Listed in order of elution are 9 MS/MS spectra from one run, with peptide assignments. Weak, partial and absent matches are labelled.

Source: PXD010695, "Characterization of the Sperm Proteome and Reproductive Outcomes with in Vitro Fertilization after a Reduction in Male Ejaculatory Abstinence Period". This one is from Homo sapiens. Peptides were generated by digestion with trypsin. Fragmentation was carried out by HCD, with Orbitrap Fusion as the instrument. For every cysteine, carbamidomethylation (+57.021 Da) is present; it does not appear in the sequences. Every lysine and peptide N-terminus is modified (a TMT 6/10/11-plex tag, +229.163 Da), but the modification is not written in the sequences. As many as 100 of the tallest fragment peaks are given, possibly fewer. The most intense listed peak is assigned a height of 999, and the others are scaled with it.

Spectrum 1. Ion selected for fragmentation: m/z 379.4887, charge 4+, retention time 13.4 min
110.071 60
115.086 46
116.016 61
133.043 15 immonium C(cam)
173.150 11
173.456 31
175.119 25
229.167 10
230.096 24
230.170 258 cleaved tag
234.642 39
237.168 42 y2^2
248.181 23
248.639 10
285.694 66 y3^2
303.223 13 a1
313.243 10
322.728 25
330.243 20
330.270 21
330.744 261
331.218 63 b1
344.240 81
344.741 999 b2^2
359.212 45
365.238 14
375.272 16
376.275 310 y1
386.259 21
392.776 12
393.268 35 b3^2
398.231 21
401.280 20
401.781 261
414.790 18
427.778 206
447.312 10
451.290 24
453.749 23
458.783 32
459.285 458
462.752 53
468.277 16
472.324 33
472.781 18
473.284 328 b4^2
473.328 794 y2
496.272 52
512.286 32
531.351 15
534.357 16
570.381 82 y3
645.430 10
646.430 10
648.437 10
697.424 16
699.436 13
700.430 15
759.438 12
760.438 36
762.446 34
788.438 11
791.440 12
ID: TKPCPPK (very strong)
Share of listed intensity explained: 56%; Bond coverage: 6 of 6; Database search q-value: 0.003

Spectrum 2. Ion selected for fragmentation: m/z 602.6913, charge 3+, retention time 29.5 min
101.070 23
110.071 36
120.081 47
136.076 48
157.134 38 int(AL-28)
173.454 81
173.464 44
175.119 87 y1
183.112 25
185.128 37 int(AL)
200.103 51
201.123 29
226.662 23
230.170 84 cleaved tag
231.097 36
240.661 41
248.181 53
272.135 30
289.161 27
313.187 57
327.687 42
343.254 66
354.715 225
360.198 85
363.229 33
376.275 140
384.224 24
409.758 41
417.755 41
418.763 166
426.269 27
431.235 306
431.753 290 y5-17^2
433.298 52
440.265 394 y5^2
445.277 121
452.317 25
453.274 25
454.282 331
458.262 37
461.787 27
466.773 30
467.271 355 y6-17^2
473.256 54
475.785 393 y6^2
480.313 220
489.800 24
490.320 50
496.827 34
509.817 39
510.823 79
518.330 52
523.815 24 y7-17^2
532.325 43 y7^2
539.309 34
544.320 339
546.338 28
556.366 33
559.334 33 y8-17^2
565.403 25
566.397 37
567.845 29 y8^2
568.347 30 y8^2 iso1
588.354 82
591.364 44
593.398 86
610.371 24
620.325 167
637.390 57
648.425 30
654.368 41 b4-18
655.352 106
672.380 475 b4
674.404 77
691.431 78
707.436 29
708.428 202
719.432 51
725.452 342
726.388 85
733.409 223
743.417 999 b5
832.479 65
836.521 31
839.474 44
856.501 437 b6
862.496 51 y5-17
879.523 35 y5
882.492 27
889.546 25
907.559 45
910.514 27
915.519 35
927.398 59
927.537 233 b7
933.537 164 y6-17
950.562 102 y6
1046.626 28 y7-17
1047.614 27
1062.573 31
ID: AEIEALAALKM[Dioxidation]R (weak)

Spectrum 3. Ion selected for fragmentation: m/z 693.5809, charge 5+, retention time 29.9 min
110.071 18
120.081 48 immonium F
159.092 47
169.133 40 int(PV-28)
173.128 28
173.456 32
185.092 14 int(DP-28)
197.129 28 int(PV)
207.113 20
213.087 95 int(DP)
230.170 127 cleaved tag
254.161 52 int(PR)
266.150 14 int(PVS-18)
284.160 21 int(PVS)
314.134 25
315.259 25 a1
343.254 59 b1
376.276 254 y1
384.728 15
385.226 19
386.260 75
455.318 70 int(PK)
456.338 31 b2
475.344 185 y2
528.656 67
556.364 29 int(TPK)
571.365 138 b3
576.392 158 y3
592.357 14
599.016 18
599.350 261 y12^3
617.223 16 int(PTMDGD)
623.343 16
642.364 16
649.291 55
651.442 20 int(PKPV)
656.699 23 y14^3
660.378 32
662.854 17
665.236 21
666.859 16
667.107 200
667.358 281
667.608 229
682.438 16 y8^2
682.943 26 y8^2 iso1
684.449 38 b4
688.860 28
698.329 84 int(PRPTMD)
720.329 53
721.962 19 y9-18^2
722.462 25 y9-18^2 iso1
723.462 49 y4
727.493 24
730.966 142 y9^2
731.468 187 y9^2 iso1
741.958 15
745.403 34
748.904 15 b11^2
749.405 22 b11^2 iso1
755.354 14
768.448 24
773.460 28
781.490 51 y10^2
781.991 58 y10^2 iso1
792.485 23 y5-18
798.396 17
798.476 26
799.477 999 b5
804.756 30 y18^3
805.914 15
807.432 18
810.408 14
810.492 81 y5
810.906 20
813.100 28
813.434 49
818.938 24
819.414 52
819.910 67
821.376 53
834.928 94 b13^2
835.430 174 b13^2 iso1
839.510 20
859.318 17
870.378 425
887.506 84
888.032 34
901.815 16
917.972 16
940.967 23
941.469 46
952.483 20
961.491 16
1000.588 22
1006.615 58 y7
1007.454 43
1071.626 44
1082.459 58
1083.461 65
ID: LLDLDPRPTMDGDPDTPKPVSFTVK with a sodium ion in place of a proton (+21.982 Da); the site is not settled (strong)

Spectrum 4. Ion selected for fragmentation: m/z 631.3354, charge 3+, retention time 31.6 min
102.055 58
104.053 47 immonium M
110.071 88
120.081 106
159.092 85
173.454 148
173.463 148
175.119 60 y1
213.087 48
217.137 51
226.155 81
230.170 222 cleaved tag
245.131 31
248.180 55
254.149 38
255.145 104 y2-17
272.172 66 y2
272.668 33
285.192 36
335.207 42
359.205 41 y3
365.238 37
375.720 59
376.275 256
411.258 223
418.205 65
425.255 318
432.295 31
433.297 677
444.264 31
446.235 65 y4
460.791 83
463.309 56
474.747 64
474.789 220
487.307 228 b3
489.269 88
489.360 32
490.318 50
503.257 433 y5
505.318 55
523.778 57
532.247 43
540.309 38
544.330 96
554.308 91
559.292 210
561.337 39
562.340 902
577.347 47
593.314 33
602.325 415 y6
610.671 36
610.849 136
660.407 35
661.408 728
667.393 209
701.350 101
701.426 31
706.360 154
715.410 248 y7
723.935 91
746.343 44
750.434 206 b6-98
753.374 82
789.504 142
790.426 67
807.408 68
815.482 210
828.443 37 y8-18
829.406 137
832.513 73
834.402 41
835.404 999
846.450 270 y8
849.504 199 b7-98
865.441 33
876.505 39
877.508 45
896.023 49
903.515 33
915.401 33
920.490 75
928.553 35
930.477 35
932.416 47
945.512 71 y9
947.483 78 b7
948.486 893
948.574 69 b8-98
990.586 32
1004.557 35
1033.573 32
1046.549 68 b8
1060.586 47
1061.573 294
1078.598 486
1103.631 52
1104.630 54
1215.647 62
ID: IGSPPS[Phospho]VVMLVGSSPR (strong)
Share of listed intensity explained: 21%; Bond coverage: 10 of 15; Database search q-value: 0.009

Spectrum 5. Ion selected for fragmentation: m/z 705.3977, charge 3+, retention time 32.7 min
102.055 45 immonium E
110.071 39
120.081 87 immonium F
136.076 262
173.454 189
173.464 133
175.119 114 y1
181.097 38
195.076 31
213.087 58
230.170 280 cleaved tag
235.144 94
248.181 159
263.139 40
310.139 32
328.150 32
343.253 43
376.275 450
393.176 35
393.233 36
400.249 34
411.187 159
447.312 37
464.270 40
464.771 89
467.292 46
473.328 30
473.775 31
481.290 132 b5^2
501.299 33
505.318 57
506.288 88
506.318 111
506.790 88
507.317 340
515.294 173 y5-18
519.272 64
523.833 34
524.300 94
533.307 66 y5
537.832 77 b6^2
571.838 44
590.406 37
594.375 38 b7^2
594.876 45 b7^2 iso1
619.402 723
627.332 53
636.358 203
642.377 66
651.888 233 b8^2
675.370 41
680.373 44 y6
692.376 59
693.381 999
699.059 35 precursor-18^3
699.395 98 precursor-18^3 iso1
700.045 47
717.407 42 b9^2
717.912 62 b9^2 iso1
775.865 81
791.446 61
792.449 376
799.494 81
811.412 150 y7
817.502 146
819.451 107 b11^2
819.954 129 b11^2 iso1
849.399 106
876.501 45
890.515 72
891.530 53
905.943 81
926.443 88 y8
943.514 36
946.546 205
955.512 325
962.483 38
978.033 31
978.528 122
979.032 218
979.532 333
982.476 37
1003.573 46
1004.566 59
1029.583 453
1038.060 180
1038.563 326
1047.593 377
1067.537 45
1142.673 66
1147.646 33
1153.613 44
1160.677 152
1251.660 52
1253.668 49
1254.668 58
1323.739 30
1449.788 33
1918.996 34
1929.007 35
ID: GKTSELLDMFGISTR with an M+1 precursor (strong)
Share of listed intensity explained: 17%; Bond coverage: 8 of 14; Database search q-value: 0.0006

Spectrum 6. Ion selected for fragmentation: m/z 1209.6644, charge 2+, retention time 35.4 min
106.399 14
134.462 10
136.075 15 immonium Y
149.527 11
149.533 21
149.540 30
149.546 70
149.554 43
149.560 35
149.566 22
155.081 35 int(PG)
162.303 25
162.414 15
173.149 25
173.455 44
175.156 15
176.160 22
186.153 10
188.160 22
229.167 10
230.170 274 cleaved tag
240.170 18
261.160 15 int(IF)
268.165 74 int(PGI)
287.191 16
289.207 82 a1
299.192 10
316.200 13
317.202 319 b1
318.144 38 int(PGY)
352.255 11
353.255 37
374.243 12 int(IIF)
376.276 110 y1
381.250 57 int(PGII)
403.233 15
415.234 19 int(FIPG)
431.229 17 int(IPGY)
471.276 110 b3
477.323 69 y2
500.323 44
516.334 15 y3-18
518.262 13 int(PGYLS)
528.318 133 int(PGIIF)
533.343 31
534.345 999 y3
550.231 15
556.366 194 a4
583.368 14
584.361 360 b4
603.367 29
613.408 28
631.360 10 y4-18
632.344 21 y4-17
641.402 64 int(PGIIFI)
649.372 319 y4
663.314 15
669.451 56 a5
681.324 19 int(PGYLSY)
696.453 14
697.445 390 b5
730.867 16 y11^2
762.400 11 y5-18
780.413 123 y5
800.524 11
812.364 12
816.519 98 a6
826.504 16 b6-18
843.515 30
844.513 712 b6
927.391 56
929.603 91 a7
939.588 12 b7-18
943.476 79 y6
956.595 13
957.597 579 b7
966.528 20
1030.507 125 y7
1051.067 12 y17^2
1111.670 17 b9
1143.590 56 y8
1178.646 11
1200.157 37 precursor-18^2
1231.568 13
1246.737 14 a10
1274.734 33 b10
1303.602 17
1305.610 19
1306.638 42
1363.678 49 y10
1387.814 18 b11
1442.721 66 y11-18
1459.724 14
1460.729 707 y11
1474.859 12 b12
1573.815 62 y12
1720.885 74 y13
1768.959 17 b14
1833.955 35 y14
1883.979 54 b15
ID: SPGIIFIPGYLSYMN[Deamidated]GTK with an M+1 precursor (strong)
Share of listed intensity explained: 87%; Bond coverage: 16 of 17

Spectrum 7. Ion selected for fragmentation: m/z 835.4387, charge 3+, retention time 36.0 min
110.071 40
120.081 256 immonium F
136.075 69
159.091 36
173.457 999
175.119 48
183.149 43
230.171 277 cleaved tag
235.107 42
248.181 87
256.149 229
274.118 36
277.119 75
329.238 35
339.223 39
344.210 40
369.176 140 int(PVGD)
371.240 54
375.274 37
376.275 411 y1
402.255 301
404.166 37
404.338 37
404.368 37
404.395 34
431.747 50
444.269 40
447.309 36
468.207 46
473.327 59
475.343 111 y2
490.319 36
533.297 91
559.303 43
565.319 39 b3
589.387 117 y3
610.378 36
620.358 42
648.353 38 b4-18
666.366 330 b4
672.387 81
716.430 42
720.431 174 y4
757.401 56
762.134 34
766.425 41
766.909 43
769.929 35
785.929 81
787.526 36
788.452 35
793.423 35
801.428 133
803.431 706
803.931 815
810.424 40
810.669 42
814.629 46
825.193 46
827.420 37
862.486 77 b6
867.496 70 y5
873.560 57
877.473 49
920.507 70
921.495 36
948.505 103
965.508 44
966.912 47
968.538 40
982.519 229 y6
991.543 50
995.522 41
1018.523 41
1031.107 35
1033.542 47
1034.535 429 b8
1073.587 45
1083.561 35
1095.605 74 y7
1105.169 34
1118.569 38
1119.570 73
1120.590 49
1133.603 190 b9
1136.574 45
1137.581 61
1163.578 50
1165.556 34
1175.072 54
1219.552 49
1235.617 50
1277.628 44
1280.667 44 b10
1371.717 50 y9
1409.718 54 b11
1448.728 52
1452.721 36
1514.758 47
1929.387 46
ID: TSFTPVGDVFELN[Deamidated]FMNVK (strong)
Share of listed intensity explained: 32%; Bond coverage: 13 of 17; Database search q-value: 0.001

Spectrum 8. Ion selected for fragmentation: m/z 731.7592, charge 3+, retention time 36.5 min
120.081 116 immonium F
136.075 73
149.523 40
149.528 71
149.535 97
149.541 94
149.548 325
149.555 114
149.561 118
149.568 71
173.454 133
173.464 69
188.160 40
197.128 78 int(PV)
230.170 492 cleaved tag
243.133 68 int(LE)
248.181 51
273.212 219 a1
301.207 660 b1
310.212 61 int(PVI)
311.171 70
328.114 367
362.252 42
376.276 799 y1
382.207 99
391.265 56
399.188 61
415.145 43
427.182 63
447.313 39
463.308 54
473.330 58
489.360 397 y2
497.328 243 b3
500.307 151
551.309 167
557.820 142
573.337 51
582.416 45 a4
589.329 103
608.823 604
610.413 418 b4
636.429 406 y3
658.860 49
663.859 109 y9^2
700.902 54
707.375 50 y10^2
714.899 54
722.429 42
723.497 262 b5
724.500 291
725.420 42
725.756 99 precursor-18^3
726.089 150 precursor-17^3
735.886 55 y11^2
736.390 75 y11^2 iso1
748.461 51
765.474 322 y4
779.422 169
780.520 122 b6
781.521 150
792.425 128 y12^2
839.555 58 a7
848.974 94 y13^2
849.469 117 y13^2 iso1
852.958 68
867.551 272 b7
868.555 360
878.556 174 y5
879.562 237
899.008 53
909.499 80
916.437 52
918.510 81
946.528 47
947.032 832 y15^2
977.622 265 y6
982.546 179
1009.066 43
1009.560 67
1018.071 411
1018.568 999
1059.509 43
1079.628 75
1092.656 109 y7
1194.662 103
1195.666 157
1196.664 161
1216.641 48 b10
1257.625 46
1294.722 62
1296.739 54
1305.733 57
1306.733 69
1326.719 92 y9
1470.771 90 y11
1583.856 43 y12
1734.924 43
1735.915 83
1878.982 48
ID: APVILGSPDDVLEFLK with a sodium ion in place of a proton (+21.982 Da); the site is not settled (strong)

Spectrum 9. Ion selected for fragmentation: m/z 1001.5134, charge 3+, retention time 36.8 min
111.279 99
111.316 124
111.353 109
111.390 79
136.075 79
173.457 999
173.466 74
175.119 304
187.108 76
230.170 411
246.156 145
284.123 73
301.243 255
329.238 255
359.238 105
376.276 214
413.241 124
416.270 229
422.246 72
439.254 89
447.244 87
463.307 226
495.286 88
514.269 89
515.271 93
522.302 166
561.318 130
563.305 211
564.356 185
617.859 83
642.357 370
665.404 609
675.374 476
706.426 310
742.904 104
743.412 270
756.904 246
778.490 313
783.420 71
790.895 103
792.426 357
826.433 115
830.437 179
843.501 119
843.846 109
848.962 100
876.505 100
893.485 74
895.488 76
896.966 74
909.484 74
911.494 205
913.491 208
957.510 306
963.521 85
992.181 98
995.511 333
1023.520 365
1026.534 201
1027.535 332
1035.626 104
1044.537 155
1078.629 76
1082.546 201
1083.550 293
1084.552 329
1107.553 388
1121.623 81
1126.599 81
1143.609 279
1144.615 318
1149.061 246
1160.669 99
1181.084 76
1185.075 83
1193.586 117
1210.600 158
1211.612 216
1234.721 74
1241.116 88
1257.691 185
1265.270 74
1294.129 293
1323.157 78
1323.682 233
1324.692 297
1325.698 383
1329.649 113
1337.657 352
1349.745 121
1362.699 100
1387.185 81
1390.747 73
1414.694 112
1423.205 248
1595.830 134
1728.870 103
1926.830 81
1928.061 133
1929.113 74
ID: unknown